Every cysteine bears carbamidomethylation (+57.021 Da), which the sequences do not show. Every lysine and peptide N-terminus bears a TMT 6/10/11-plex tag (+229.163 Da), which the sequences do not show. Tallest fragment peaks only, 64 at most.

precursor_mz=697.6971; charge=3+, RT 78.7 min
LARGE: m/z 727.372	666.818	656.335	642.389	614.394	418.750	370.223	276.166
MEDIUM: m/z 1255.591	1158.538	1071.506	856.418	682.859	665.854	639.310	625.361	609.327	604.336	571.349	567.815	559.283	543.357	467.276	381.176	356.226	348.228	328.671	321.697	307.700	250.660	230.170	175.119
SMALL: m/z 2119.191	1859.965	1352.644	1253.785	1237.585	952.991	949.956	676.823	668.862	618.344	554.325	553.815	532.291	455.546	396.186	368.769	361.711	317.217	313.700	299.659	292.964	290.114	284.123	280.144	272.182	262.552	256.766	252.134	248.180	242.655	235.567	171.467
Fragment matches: 175.119 = y_1, 230.170 = cleaved tag, 250.660 = b_2²⁺, 252.134 = internal PPG, 276.166 = y_2, 280.144 = y_5²⁺, 284.123 = internal PGE, 321.697 = b_4²⁺, 328.671 = y_6²⁺, 361.711 = b_5-NH3²⁺, 370.223 = b_5²⁺, 381.176 = internal PPGE, 396.186 = internal PPSN, 418.750 = b_6²⁺, 467.276 = b_7²⁺, 543.357 = a_3, 554.325 = b_3-NH3, 559.283 = y_5, 567.815 = b_9²⁺, 571.349 = b_3, 609.327 = b_10-H2O²⁺, 614.394 = a_4, 618.344 = b_10²⁺, 625.361 = b_4-NH3, 639.310 = y_6-NH3, 642.389 = b_4, 656.335 = y_6, 676.823 = y_13²⁺, 682.859 = b_11²⁺, 727.372 = y_7, 856.418 = y_8, 1071.506 = y_10, 1158.538 = y_11, 1237.585 = y_12-H2O, 1255.591 = y_12, 1352.644 = y_13
Call: RNAAPPPSNTEAPPGETR
Posterior probability: 99%
Modified residues: only the fixed ones; Formula: C85[13C]4H144N27[15N]O30; Monoisotopic mass: 2090.0708 Da; Mass error: -0.6 ppm; Intensity explained: 75%; Cleavages seen: 14 of 17; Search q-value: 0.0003; Organism: Homo sapiens

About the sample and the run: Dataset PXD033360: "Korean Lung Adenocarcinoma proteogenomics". Source organism: Homo sapiens. Cryo-pulverized tissue lysed in 8 M urea, reduced, alkylated, LysC/trypsin digested, TMT 10-plex labelled, high-pH reversed-phase fractionated (24 fractions), nanoLC C18 50 cm, 180 min gradient, Q Exactive DDA HCD. The sample: material: lung tissue; clinical group: never-smoker lung adenocarcinoma without EGFR or ALK alteration; extract: tryptic peptides, high-pH reversed-phase fraction, global proteome; fraction: 11. Enzymatic digestion was performed using trypsin. Run on Q Exactive, fragmented with HCD.